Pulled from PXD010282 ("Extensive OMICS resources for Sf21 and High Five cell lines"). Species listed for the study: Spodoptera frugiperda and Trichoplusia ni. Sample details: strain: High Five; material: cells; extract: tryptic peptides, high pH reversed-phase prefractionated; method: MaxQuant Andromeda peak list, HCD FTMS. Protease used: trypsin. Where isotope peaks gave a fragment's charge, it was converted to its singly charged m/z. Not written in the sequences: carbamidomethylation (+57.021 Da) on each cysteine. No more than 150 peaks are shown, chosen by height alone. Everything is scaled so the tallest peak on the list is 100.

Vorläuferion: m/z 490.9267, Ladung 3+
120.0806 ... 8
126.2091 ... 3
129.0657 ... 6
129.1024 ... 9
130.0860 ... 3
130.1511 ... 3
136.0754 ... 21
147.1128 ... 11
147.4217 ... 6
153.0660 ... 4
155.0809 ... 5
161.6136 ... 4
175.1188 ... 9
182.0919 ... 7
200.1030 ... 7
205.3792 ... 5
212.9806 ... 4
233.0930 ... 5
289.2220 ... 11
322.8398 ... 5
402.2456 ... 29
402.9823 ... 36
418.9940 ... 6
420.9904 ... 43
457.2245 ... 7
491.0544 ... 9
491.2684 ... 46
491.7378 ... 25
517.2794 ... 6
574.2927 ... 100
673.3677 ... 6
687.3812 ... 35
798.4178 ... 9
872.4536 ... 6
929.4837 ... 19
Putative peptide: AGAAASLGGQLGDVQR
Confidence in the match: 99%
Modified residues: none | Chemical formula: C60H103N21O22 | Precursor error: -0.3 ppm | Protein's organism: Trichoplusia ni | Order taken from the database: A1-G2, A4-L7, G9-Q10, V14-Q15
Matched peaks: y1 +R = 175.1188, y3 +VQ = 402.2456, y4 +D = 517.2794, y5 +G = 574.2927, y6 +L = 687.3812, y8 +GQ = 872.4536, y9 +G = 929.4837, b2 +AG = 129.0657, b3 +A = 200.1030, y7-NH3 = 798.4178, b3-H2O = 182.0919